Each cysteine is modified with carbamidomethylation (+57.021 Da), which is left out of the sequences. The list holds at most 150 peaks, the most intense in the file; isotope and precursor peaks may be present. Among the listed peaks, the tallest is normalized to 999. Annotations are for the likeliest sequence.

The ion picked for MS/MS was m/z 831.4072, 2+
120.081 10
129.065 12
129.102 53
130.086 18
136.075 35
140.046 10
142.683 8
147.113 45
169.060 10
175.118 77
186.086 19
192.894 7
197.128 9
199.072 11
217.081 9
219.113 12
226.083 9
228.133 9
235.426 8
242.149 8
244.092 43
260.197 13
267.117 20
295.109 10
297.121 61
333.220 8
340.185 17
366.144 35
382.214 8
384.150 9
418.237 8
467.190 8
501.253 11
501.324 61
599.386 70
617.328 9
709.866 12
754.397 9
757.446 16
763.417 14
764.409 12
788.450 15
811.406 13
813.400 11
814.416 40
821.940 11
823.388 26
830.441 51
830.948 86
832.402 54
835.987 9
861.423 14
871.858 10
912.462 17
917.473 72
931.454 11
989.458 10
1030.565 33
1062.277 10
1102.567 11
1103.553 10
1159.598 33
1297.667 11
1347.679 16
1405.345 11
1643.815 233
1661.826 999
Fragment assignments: {"147.113": "y1", "260.197": "y2", "599.386": "y5", "757.446": "y7", "917.473": "y8", "1030.565": "y9", "1159.598": "y10", "1347.679": "y12", "129.102": "y1-18", "130.086": "y1-17", "169.060": "b2-18", "297.121": "b3-18", "384.150": "b4-18"}
Best hit: EGQSTELCSAPLEIK - firm
PTMs: only the fixed ones; Molecular formula: C69H116N18O27S; Calculated mass: 1660.7978 Da; Neutral mass: 1660.800 Da

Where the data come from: The biological source of the sample is Nematostella vectensis. Protease used: trypsin. Mass spectrometer: Q Exactive. These are deconvoluted peaks, so an ion of higher charge, the precursor included, can appear at its 1+ m/z.